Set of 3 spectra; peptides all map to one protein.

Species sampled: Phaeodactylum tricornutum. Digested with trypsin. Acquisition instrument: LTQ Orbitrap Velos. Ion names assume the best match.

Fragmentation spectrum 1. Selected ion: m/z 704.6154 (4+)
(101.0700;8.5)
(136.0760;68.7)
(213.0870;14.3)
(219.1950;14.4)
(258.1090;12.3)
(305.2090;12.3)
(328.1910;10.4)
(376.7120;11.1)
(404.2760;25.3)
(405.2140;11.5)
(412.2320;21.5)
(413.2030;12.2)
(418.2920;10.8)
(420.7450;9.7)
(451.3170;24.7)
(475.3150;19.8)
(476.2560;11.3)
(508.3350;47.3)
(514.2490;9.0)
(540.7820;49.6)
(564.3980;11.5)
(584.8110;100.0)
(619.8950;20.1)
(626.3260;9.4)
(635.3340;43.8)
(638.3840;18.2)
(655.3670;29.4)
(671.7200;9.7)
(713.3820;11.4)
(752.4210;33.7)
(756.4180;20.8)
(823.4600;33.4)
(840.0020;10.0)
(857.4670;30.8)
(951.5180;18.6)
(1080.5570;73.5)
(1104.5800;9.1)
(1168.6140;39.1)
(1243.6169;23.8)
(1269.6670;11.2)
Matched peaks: 451.3170 [y1], 508.3350 [y2], 655.3670 [y3], 328.1910 [y3²⁺], 756.4180 [y4], 857.4670 [y5], 1168.6140 [y8], 584.8110 [y8²⁺], 1269.6670 [y9], 635.3340 [y9²⁺], 713.3820 [y11²⁺], 404.2760 [b1], 475.3150 [b2], 638.3840 [b3], 752.4210 [b5], 823.4600 [b6], 951.5180 [b7], 1080.5570 [b8], 1243.6169 [b9], 626.3260 [y9-H2O²⁺], 213.0870 [internal PD], 258.1090 [internal QE], 405.2140 [internal FGVT], 413.2030 [internal VTPD], 514.2490 [internal PDVTT], 101.0700 [immonium Q], 136.0760 [immonium Y], 305.2090 [tag ion]
Putative peptide: [iTRAQ8plex]-VAYGGAQEYFGVTPDVTTM[Oxidation]GK[iTRAQ8plex]
Confidence in the match: 99%

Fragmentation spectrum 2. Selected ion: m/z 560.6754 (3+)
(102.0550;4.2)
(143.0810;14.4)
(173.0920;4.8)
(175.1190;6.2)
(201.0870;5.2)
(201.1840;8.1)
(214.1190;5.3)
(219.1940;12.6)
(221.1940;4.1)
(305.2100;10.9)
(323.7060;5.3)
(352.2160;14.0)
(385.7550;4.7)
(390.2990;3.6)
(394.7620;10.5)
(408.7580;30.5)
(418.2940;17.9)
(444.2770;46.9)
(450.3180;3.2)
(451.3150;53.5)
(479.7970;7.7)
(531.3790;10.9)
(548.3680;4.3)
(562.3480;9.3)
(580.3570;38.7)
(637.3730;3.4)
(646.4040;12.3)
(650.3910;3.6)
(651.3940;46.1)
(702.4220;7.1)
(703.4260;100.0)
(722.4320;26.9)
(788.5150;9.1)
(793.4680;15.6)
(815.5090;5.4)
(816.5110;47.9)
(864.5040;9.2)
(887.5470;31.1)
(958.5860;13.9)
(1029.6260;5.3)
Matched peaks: 451.3150 [y1], 580.3570 [y2], 651.3940 [y3], 722.4320 [y4], 793.4680 [y5], 864.5040 [y6], 418.2940 [b1], 531.3790 [b2], 646.4040 [b3], 703.4260 [b4], 816.5110 [b5], 887.5470 [b6], 958.5860 [b7], 1029.6260 [b8], 562.3480 [y2-H2O], 390.2990 [a1], 788.5150 [a5], 143.0810 [internal AA], 173.0920 [internal AE-CO], 201.0870 [internal AE], 214.1190 [internal AAA], 102.0550 [immonium E], 305.2100 [tag ion]
Putative peptide: [iTRAQ8plex]-LIDGIAAAAEK[iTRAQ8plex]
Confidence in the match: 99%

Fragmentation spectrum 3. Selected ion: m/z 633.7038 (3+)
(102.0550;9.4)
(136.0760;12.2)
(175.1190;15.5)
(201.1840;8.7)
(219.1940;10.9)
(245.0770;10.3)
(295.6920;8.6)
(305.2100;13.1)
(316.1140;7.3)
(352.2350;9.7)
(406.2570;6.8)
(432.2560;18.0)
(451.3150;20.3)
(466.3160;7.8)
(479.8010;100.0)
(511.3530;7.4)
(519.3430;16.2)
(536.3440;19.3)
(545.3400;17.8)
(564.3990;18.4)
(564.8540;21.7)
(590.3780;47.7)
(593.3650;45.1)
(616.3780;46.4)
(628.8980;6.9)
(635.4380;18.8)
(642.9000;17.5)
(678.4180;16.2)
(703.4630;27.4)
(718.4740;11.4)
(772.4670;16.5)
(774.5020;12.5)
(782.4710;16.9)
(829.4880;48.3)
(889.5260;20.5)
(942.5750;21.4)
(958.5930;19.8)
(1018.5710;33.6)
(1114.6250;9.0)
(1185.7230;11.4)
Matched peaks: 564.3990 [y2], 635.4380 [y3], 782.4710 [y4], 406.2570 [b1], 519.3430 [b2], 590.3780 [b3], 703.4630 [b4], 774.5020 [b5], 889.5260 [b6], 1018.5710 [b7], 718.4740 [y4-CH4SO], 316.1140 [internal ADE], 102.0550 [immonium E], 305.2100 [tag ion]
Putative peptide: [iTRAQ8plex]-TIAIADEVM[Oxidation]AK[iTRAQ8plex]L
Confidence in the match: 99%

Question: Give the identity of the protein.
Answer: glutamate-1-semialdehyde 2,1-aminomutase (PTTT1_LOCUS9835, A0A8J9S1V9).

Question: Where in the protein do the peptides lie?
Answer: VAYGGAQEYFGVTPDVTTMGK (232-252), LIDGIAAAAEK (318-328), TIAIADEVMAKL (401-412).

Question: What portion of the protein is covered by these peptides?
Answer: The peptides cover 44 of the 412 residues, i.e. 11%.